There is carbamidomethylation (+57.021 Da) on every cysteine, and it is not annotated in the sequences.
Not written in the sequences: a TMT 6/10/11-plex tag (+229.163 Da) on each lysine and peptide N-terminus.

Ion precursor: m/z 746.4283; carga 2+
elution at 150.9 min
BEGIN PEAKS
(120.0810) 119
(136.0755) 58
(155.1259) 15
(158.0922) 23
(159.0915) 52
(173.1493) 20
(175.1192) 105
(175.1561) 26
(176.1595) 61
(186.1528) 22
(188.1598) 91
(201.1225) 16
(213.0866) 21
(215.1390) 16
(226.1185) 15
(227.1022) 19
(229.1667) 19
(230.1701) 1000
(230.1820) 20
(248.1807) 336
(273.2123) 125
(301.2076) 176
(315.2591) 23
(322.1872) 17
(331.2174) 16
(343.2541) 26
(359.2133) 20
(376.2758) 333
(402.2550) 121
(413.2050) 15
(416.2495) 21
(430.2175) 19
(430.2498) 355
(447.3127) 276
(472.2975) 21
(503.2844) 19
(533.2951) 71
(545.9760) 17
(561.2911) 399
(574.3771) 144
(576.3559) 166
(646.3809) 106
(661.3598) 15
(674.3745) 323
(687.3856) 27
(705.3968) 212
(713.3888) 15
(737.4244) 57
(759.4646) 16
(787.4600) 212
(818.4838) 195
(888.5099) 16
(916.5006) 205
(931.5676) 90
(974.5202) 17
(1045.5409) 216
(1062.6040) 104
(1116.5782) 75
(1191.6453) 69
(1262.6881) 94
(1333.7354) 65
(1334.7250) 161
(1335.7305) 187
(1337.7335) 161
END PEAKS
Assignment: AEMLLEEAK (prob. 0.99)
Modified residues: only the fixed ones
Calculated monoisotopic mass: 1490.8420 Da
Precursor mass error: +0.0 ppm
Explained intensity: 70%
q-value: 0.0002
Source protein: Laminin subunit beta-1 (LAMB1, P07942)
Position in protein: 1571-1579
Protein's organism: Homo sapiens
Observed mass: 1490.842 Da
Stretches of unproven order: none
What each peak is: 376.28 is y1, 447.31 is y2, 576.36 is y3, 705.40 is y4, 818.48 is y5, 931.57 is y6, 1062.60 is y7, 1191.65 is y8, 301.21 is b1, 430.25 is b2, 561.29 is b3, 674.37 is b4, 787.46 is b5, 916.50 is b6, 1045.54 is b7, 1116.58 is b8, 687.39 is y4-H2O, 273.21 is a1, 402.26 is a2, 533.30 is a3, 646.38 is a4, 759.46 is a5, 888.51 is a6, 737.42 is p-H2O^2, 230.17 is whole tag

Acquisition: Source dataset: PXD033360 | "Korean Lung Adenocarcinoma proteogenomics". Sample species: Homo sapiens. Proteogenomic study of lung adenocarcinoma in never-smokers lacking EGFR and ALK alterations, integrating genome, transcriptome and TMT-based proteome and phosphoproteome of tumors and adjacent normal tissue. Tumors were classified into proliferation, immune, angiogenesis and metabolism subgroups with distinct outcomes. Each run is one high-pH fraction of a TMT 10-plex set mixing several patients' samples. Experimental condition: material: lung tissue; clinical group: never-smoker lung adenocarcinoma without EGFR or ALK alteration; extract: tryptic peptides, high-pH reversed-phase fraction, global proteome; fraction: 9. Digest: trypsin. The mass spectrometer used was Q Exactive, with HCD as the fragmentation method.